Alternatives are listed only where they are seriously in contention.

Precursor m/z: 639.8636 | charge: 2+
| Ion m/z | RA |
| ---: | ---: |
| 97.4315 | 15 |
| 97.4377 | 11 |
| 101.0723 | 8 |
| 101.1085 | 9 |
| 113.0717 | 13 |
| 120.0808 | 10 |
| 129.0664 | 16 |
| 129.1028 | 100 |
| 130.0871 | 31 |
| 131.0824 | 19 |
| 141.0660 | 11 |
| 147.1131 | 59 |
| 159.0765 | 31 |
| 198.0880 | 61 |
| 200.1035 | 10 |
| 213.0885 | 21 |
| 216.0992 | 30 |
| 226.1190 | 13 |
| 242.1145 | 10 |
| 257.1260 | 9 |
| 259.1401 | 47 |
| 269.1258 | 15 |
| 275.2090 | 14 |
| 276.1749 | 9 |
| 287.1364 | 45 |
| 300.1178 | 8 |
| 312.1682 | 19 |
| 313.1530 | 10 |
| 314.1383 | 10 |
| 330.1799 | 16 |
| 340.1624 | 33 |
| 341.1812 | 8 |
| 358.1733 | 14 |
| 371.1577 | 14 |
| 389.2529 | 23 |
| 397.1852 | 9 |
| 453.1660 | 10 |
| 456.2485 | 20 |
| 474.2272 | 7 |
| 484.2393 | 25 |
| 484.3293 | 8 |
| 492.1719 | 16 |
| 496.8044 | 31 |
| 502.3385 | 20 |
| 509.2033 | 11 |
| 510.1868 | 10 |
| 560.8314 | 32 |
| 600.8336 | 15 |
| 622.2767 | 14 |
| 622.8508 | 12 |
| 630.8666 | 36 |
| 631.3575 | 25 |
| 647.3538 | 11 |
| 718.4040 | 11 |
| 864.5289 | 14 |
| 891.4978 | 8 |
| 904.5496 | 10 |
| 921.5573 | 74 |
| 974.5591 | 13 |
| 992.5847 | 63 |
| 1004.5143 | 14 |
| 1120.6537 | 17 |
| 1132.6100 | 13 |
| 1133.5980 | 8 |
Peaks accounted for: [(129.10, "y1-H2O"), (921.56, "y8"), (992.58, "y9"), (198.09, "b3-H2O"), (147.11, "y1"), (259.14, "a4"), (287.14, "b4"), (630.87, "parent-H2O^2+"), (340.16, "b5-H2O"), (560.83, "y11^2+"), (496.80, "y9^2+"), (159.08, "b2"), (130.09, "y1-NH3"), (216.10, "b3"), (631.36, "parent-NH3^2+"), (389.25, "y3"), (502.34, "y4"), (131.08, "a2"), (1120.65, "y11"), (330.18, "a5"), (129.07, "int(GA)"), (269.13, "b4-H2O"), (358.17, "b5"), (864.53, "y7"), (1004.51, "b11"), (275.21, "y2"), (1132.61, "b12"), (141.07, "b2-H2O"), (120.08, "F immonium"), (200.10, "int(GAA)"), (101.11, "K immonium"), (257.13, "int(GAAG)"), (397.19, "b6-H2O"), (101.07, "int(GA-CO)"), (484.33, "y4-H2O")]
Suggested sequence: GTGAAGSFKLNKK
ID confidence: firm, 99%
Modified residues: none | Elemental formula: C56H95N17O17 | Monoisotopic mass: 1277.7092 Da | Bond coverage: 9 of 12 | Species: Mus musculus | Stretches of unproven order: G1-T2, S7-K9

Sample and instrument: The sample comes from Mus musculus. Proteins were cut into peptides with trypsin. For these measurements the instrument was Q Exactive Plus and fragmentation was done by HCD.